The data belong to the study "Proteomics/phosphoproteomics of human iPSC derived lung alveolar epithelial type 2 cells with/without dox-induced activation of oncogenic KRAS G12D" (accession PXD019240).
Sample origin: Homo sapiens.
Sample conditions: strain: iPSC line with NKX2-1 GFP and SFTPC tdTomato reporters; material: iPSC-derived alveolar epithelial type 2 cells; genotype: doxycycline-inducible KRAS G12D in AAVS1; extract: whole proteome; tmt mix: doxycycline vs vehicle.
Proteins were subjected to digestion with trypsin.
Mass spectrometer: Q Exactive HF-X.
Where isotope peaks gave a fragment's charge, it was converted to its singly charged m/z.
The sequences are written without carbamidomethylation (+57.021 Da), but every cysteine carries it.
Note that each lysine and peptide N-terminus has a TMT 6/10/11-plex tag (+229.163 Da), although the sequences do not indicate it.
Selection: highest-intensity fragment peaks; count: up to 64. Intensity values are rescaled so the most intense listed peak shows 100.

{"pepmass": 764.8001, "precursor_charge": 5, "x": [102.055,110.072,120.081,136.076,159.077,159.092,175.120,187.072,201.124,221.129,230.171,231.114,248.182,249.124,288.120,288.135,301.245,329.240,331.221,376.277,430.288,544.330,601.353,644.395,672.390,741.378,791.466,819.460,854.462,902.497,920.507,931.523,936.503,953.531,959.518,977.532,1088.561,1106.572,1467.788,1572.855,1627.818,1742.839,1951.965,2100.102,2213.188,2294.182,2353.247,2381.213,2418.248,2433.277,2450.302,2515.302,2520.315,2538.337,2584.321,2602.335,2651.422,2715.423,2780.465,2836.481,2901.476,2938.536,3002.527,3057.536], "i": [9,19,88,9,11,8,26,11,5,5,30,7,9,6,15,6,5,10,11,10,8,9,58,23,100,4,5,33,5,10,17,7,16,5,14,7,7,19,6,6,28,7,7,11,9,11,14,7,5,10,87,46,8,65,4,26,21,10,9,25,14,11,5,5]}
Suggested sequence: VTNGAFTGEISPGM[+15.9949]IKDCGATWVVLGHSERR (fairly confident)
PTMs: oxidation on M14 | Formula: C160[13C]8H269N45[15N]2O50S2 | Precursor mass error: +1.0 ppm | Explained intensity: 73% | Bond coverage: 19 of 30 | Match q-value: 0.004 | Protein match: Triosephosphate isomerase (TPI1, P60174) | Observed mass: 3818.964 Da | Residues whose order the peaks leave open: I10-M14, G19-V23, G26-E29
Peak annotations: 102.055: imm. E | 110.072: imm. H | 120.081: imm. F | 159.077: internal TG | 159.092: imm. W | 175.120: y1 | 187.072: internal GE | 201.124: internal IS | 221.129: internal FT-CO | 230.171: cleaved tag | 231.114: internal FT-H2O | 249.124: internal FT | 288.120: internal TGE | 288.135: internal TW | 301.245: a1 | 329.240: b1 | 331.221: y2 | 430.288: b2 | 544.330: b3 | 601.353: b4 | 644.395: a5 | 672.390: b5 | 741.378: y6 | 791.466: a6 | 819.460: b6 | 854.462: y7 | 902.497: b7-H2O | 920.507: b7 | 936.503: y8-NH3 | 953.531: y8 | 959.518: b8-H2O | 977.532: b8 | 1088.561: b9-H2O | 1106.572: b9 | 1467.788: y13 | 1627.818: y14 | 1742.839: y15 | 2100.102: y16 | 2213.188: y17 | 2353.247: y19-CH4SO | 2450.302: y20-CH4SO | 2584.321: y21-NH3 | 2836.481: y24-CH4SO